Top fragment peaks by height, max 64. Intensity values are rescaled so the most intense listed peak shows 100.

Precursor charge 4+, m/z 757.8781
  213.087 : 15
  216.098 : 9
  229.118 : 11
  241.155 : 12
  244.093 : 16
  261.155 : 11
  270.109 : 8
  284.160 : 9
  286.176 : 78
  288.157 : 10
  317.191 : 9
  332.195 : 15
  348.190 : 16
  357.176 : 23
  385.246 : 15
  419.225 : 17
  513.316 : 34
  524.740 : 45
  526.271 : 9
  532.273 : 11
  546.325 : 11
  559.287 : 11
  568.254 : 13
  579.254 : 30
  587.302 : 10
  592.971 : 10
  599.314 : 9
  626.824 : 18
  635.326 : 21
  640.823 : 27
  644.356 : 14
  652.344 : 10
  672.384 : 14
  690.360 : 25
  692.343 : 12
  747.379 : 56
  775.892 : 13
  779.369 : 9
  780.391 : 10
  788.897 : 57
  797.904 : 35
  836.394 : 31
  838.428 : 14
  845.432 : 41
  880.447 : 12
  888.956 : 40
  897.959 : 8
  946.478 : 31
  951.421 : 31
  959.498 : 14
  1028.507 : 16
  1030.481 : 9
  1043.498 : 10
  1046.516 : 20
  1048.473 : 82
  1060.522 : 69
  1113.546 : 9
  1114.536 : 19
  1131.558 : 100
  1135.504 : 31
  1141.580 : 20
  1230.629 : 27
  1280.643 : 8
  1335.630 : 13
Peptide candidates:
1) LK(cm)TNHIGHTGYVNTVTVSPDGSLC(cam)ASGGK	70%
Neutral mass: 3027.483 Da
Matched peaks:
- 261.155: y3
- 348.190: y4
- 419.225: y5
- 579.254: y6
- 692.343: y7
- 779.369: y8
- 836.394: y9
- 951.421: y10
- 1048.473: y11
- 524.740: y11++
- 1135.504: y12
- 568.254: y12++
- 1335.630: y14
- 652.344: b5
- 959.498: b8
- 559.287: b10++
- 1280.643: b11
- 640.823: b11++
- 690.360: b12++
- 747.379: b13++
- 797.904: b14++
- 532.273: b14+++
- 897.959: b16++
- 635.326: b5-NH3
- 788.897: b14-H2O++
- 838.428: b15-H2O++
- 888.956: b16-H2O++
- 213.087: int PD
- 216.098: int TN
- 270.109: int PDG
- 284.160: int VSP
- 288.157: int K(cm)T

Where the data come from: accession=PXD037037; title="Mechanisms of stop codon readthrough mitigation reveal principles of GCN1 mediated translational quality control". Organisms in this study: Caenorhabditis elegans and Homo sapiens. Protease used: trypsin. Which instrument and fragmentation? Q Exactive HF and HCD.